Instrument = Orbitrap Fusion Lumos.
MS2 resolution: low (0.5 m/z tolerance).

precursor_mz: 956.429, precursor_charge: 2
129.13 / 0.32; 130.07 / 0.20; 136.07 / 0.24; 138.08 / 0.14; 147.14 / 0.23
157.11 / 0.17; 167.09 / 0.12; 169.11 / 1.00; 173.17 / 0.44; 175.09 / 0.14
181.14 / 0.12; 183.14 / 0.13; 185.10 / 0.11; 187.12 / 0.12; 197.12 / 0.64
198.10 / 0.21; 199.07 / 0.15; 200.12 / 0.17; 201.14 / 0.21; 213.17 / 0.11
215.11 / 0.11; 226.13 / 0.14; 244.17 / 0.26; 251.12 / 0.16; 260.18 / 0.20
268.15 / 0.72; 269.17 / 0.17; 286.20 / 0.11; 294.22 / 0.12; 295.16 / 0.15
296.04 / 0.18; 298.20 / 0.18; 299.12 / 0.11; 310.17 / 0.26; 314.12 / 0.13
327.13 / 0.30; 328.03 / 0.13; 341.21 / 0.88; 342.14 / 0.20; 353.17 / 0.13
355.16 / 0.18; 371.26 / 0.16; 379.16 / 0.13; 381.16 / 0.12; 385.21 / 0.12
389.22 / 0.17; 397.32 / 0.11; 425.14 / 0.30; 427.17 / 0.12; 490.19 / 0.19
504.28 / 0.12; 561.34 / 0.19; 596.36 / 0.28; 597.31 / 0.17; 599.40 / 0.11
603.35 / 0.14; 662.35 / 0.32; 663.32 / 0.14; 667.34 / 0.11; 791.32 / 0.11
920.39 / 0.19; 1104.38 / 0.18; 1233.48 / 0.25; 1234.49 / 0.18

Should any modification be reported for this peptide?
Yep: phosphorylation on S8.

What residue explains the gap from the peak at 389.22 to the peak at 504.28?
Between the peaks lies a gap of 115.06, matching aspartate (D), for which the residue mass is 115.03.

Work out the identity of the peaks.
y1 147.14 | y2 260.18 | y3 389.22 | y4 504.28 | y5 561.34 | y6 662.35 | y7 791.32 | y8 920.39 | b2 201.14 | b3 298.20 | b4 397.32 | y1-H2O 129.13 | y3-H2O 371.26 | y11-H3PO4 1233.48 | b2-H2O 183.14 | b4-H2O 379.16 | a2 173.17 | y6 isotope 663.32 | y11-H3PO4 isotope 1234.49

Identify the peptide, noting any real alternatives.
- SLPVALES(+79.97)DEETGDELK - 0.99

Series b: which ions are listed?
b2, b3 and b4.

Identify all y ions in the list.
y1, y2, y3, y4, y5, y6, y7 and y8.